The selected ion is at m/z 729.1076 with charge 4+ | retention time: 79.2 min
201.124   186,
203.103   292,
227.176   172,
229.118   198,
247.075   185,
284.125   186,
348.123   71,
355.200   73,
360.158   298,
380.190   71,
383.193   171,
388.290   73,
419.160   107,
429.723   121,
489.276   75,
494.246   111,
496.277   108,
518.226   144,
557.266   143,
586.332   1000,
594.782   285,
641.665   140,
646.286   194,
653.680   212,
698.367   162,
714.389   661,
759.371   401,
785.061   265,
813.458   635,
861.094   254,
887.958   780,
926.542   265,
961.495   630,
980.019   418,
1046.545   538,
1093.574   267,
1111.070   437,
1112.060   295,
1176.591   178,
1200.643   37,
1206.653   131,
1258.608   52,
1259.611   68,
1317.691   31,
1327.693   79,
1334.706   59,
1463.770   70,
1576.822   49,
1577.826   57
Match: TTMDLMEGIFPKDEYLLEEAQQRR
Confidence in the match: high, 90%
Other possibilities: none
Precursor mass error: -1.2 ppm; Intensity explained: 28%; Bonds covered: 6 of 23; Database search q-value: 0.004; Protein: Protein Shroom2 (Shroom2, A2ALU4); Protein positions: 1210-1233; Order not fixed by the main ion series: M3-L5, G8-I9, P11-R24
Peak identities: y14(2+) at 887.958 | y15(2+) at 961.495 | y17(2+) at 1046.545 | y18(2+) at 1111.070 | internal-MDL at 360.158 | b2 at 203.103 | y19(2+) at 1176.591 | internal-TMD at 348.123

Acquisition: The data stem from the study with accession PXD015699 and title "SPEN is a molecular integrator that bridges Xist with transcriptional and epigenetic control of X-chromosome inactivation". The sample derives from Mus musculus. Conditions of this sample: material: nuclear extract; extract: GFP-trap immunoprecipitate. Digestion protease: trypsin. Fragment spectra were generated by HCD and measured on Q Exactive HF-X.